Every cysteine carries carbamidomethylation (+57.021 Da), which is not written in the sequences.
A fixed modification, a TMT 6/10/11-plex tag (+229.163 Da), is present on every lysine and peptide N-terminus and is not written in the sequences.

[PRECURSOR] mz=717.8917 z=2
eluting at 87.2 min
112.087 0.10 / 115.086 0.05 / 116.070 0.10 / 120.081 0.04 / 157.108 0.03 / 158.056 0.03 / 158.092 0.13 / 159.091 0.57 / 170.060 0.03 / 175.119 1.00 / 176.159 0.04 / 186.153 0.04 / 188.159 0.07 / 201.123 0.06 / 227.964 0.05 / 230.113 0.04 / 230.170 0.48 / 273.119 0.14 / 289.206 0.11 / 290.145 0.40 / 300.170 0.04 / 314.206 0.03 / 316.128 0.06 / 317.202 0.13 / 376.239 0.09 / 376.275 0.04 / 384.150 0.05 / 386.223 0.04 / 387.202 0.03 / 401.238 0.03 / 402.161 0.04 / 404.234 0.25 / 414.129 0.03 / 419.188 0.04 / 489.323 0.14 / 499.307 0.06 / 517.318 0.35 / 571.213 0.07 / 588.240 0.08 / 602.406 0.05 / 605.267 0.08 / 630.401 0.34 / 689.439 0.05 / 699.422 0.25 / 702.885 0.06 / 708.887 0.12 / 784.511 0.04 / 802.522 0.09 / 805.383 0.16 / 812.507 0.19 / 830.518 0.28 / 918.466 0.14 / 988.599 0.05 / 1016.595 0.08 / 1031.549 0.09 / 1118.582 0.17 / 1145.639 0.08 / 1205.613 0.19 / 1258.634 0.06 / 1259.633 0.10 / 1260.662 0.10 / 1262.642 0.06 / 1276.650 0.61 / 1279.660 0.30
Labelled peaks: 175.119 (y1+); 290.145 (y2+); 419.188 (y3+); 605.267 (y4+); 805.383 (y6+); 918.466 (y7+); 1031.549 (y8+); 1118.582 (y9+); 317.202 (b1+); 404.234 (b2+); 517.318 (b3+); 630.401 (b4+); 830.518 (b6+); 1016.595 (b7+); 1145.639 (b8+); 1260.662 (b9+); 157.108 (y1-H2O+); 158.092 (y1-NH3+); 273.119 (y2-NH3+); 402.161 (y3-NH3+); 588.240 (y4-NH3+); 386.223 (b2-H2O+); 499.307 (b3-H2O+); 699.422 (b5-H2O+); 812.507 (b6-H2O+); 289.206 (a1+); 376.239 (a2+); 489.323 (a3+); 602.406 (a4+); 802.522 (a6+); 988.599 (a7+); 708.887 (precursor-H2O++); 201.123 (int. SL); 300.170 (int. LW); 314.206 (int. SLL); 316.128 (int. WE); 387.202 (int. SLW); 401.238 (int. SLLS); 112.087 (imm R-NH3); 159.091 (imm W); 230.170 (whole tag)
Peptide candidates:
* SSLLSLWEDR	99%
Elemental formula: C61[13C]4H104N15[15N]O20
Monoisotopic mass: 1433.7717 Da
Explained intensity: 76%
From protein: Spectrin alpha chain (alpha-Spec, P13395)
Location: 453-462

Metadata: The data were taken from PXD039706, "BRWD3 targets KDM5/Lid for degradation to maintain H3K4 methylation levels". The analysed material came from Drosophila melanogaster. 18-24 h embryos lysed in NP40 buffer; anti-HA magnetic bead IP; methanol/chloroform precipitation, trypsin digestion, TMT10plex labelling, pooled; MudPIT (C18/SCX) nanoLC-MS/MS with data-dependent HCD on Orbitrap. The sample: material: embryos; time: 18-24 h after egg laying; extract: anti-HA immunoprecipitation; mixed conditions: BRWD3-HA IP and Oregon-R control IP, 3 replicates each. The digesting enzyme was trypsin. Acquired on Orbitrap Fusion with HCD.